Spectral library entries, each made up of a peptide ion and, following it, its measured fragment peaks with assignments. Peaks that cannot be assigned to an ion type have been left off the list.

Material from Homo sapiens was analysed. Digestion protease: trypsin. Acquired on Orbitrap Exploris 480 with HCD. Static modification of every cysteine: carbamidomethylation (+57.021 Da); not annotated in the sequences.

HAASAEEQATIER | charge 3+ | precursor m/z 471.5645
175.121   33 "y1"
209.105   78 "b2"
417.245   60 "y3"
420.202   27 "b5-H2O"
438.213   82 "b5"
518.296   81 "y4"
567.255   68 "b6"
589.334   100 "y5"
700.367   32 "y6-NH3"
Posterior probability: 99%

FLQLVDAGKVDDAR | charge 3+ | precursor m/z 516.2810
233.166   79 "a2"
246.157   100 "y2"
261.161   53 "b2"
575.281   57 "y5"
579.817   28 "y11 2+"
634.830   35 "y12-H2O 2+"
635.335   53 "y12-NH3 2+"
643.839   40 "y12 2+"
760.395   39 "y7"
831.430   37 "y8"
946.454   53 "y9"
Posterior probability: 99%

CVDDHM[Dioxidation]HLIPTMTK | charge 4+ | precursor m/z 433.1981
171.113   18 "internal PT-CO"
181.098   28 "y3-H2O 2+"
199.107   25 "internal PT"
205.102   12 "internal TM-CO"
215.085   17 "internal TM-H2O"
230.151   12 "y2-H2O"
232.112   48 "a2"
233.095   8 "internal TM"
248.161   44 "y2"
260.108   12 "b2"
289.155   51 "y5 2+"
312.139   15 "internal PTM-H2O"
330.150   10 "internal PTM"
334.146   6 "internal TMT"
375.135   5 "b3"
379.202   36 "y3"
395.629   6 "b6 2+"
431.196   10 "internal PTMT"
455.156   5 "b7-H2O 2+"
462.237   8 "y4-H2O"
464.159   95 "b7 2+"
480.249   42 "y4"
520.702   23 "b8 2+"
559.292   21 "y5-H2O"
577.303   100 "y5"
627.216   8 "b5"
790.248   24 "b6"
899.315   16 "a7"
927.311   63 "b7"
1040.390   6 "b8"
Posterior probability: 85%